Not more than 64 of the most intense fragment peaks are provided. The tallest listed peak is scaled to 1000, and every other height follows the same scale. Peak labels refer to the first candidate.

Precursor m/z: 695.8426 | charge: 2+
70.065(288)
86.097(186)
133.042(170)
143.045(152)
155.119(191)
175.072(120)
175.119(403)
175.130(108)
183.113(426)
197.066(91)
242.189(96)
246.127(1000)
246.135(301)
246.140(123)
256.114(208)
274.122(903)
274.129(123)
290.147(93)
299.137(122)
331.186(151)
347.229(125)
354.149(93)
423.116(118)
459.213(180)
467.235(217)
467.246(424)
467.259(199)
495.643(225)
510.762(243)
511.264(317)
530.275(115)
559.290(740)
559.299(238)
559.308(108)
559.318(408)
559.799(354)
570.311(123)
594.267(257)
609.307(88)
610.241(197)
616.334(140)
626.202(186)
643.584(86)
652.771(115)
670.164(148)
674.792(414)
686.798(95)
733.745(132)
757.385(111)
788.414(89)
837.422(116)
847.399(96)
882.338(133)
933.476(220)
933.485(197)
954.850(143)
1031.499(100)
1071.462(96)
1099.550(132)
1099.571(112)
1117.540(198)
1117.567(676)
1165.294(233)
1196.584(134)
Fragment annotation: 175.119 y1 +R | 290.147 y2 +D | 559.318 y5 +VVA | 933.476 y8 +PNY | 467.246 y8 2+ | 510.762 y9 2+ +S | 1117.567 y10 +P | 559.290 y10 2+ | 274.122 b2 +C(cam)L | 1099.550 y10-H2O | 256.114 b2-H2O | 133.042 a1 | 246.127 a2 | 299.137 internal-SPN | 70.065 imm. P | 86.097 imm. L/I
Proposed peptide: C(cam)LPSPNYVVADR, very strong, 99%
Mods: carbamidomethylation on C1
Error: -0.3 ppm
Intensity explained: 44%
Cleavages seen: 6 of 11
Taxon: Homo sapiens
Measured neutral mass: 1389.671 Da
Specificity: one end was not made by the enzyme

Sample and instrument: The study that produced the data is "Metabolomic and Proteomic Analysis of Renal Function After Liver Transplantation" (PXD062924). Taxon: Homo sapiens. Proteins were cut into peptides with trypsin. Peptide fragmentation: CID.